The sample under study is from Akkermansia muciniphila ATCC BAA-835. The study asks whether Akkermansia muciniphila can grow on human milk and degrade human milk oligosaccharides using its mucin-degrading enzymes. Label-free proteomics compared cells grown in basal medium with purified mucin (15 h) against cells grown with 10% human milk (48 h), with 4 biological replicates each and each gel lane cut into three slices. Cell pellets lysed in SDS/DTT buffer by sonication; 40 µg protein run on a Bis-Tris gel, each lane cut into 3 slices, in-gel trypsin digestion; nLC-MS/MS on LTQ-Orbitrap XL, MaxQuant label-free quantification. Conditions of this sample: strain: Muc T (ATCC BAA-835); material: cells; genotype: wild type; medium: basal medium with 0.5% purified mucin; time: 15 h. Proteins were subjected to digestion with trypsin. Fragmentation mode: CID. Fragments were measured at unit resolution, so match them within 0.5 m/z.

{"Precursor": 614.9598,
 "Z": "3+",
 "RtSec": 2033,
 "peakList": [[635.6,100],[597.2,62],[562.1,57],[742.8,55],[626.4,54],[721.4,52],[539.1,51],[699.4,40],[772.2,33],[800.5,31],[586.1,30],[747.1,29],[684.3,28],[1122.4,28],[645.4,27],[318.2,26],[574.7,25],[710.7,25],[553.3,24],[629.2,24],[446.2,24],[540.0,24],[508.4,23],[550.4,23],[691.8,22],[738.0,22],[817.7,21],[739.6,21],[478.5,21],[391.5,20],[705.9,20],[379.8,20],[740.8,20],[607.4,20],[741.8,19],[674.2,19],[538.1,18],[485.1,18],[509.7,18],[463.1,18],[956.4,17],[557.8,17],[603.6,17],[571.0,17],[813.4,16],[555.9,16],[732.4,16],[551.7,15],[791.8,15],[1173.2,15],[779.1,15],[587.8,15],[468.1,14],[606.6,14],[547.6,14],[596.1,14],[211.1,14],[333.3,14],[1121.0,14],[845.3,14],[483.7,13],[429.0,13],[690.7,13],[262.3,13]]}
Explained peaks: 262.3 is y2 | 333.3 is y3 | 446.2 is y4 | 721.4 is y6 | 800.5 is y14++ | 732.4 is b7 | 1122.4 is b10 | 562.1 is b10++ | 635.6 is b11++ | 699.4 is b12++ | 626.4 is b11-H2O++
Matches:
* DKESGSQENFFQLASR	90%
Monoisotopic mass: 1841.8544 Da; Intensity explained: 27%; Backbone bonds with an ion: 7 of 15; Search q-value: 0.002; Protein's organism: Akkermansia muciniphila; Order taken from the database: D1-K2, E3-Q7, E8-F10, S15-R16